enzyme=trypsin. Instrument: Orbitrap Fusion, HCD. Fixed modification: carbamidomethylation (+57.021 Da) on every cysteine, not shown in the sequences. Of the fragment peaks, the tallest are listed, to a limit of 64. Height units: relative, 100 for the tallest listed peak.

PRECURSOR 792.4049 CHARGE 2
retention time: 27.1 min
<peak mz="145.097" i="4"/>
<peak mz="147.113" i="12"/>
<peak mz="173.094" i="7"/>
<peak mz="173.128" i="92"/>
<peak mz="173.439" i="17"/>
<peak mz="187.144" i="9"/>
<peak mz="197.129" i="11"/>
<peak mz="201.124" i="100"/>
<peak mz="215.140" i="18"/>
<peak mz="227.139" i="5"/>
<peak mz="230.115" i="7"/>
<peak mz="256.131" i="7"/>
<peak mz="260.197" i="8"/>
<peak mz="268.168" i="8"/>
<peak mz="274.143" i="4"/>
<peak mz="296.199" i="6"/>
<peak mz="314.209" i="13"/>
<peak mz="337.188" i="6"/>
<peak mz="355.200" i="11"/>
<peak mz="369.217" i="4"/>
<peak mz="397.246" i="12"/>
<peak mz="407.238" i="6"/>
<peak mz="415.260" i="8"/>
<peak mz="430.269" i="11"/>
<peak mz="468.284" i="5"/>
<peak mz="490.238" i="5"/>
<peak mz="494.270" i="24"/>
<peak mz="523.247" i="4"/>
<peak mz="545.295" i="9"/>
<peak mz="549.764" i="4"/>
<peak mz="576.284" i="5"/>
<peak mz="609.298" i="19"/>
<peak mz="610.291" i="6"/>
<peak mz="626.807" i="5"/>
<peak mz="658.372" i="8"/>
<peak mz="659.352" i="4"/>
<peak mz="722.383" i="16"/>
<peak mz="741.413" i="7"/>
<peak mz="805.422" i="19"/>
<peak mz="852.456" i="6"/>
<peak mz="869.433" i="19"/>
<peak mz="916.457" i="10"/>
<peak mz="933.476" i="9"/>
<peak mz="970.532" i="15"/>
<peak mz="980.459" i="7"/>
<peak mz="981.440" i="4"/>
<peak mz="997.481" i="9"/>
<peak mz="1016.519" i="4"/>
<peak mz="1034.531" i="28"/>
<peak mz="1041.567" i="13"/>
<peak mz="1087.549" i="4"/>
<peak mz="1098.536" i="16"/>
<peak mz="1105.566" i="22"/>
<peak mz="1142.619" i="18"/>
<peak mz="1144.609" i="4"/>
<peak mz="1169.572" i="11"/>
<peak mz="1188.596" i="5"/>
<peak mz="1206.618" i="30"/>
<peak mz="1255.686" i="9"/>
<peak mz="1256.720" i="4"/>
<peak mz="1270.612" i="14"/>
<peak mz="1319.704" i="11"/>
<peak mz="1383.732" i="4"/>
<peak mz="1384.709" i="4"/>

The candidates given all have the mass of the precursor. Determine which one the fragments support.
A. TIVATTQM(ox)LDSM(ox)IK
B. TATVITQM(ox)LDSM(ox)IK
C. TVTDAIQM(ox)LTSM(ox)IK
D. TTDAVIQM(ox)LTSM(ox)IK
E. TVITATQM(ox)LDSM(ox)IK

It's E: TVITATQM(ox)LDSM(ox)IK.

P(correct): 0.99
Assigned peaks: 147.113 = y1 +K; 260.197 = y2 +I; 407.238 = y3 +M(ox); 494.270 = y4 +S; 609.298 = y5 +D; 722.383 = y6 +L; 869.433 = y7 +M(ox); 997.481 = y8 +Q; 1098.536 = y9 +T; 549.764 = y9++; 1169.572 = y10 +A; 1270.612 = y11 +T; 201.124 = b2 +TV; 314.209 = b3 +I; 415.260 = b4 +T; 430.269 = y4-CH4SO; 545.295 = y5-CH4SO; 805.422 = y7-CH4SO; 933.476 = y8-CH4SO; 980.459 = y8-NH3; 490.238 = y8-H2O++; 1034.531 = y9-CH4SO; 1105.566 = y10-CH4SO; 576.284 = y10-H2O++; 1206.618 = y11-CH4SO; 626.807 = y11-H2O++; 1319.704 = y12-CH4SO; 296.199 = b3-H2O; 397.246 = b4-H2O; 468.284 = b5-H2O; 173.128 = a2; 145.097 = internal TA-CO; 173.094 = internal TA; 187.144 = internal IT-CO; 197.129 = internal IT-H2O; 215.140 = internal IT; 230.115 = internal TQ; 256.131 = internal TAT-H2O; 274.143 = internal TAT